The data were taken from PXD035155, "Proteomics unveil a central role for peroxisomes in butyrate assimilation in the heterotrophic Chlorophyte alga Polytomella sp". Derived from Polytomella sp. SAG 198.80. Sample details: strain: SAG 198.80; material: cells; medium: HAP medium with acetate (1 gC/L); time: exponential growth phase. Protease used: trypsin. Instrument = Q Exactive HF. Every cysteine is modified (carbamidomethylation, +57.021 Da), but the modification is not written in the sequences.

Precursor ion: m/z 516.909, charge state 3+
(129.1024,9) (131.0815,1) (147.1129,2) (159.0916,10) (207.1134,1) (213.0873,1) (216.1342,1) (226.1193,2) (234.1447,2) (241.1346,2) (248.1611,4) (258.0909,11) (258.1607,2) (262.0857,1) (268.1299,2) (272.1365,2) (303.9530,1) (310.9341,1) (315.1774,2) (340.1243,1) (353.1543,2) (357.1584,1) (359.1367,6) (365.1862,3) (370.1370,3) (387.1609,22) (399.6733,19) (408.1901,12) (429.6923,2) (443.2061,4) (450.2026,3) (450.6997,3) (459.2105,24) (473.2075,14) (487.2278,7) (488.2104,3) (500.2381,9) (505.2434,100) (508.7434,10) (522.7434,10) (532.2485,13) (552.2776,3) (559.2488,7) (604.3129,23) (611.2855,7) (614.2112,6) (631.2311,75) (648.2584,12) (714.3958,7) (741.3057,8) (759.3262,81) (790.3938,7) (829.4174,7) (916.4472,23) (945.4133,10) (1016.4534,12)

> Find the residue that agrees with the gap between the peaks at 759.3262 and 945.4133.
Spacing 186.0871 -> tryptophan (W), residue mass 186.0793.

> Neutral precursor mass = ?
Taking the proton mass 1.00728 off the m/z and then multiplying by 3 gives 1547.705 Da.

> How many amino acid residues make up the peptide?
It has 12 residues.

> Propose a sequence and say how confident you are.
RDDEDKWVPCTK
Match confidence: almost certain
Other contenders: none close

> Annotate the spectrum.
- 129.1024: y1-H2O
- 147.1129: y1
- 159.0916: imm. W
- 248.1611: y2
- 258.0909: internal-PC
- 262.0857: internal-CT
- 272.1365: b2
- 357.1584: internal-VPC
- 359.1367: internal-PCT
- 370.1370: b3-NH3
- 387.1609: b3
- 408.1901: y3
- 473.2075: b7 2+
- 487.2278: y4-H2O
- 488.2104: y4-NH3
- 505.2434: y4
- 508.7434: y8-NH3 2+
- 522.7434: b8 2+
- 559.2488: internal-EDKW
- 604.3129: y5
- 614.2112: b5-NH3
- 631.2311: b5
- 759.3262: b6
- 790.3938: y6
- 945.4133: b7

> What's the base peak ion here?
The m/z 505.2434 peak is y4, meaning the last 4 residues (PCTK), charge 1+.

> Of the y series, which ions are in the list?
y1, y2, y3, y4, y5 and y6.

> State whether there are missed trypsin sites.
2 (after R1 and K6).

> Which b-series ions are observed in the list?
b2, b3, b5, b6, b7 and b8.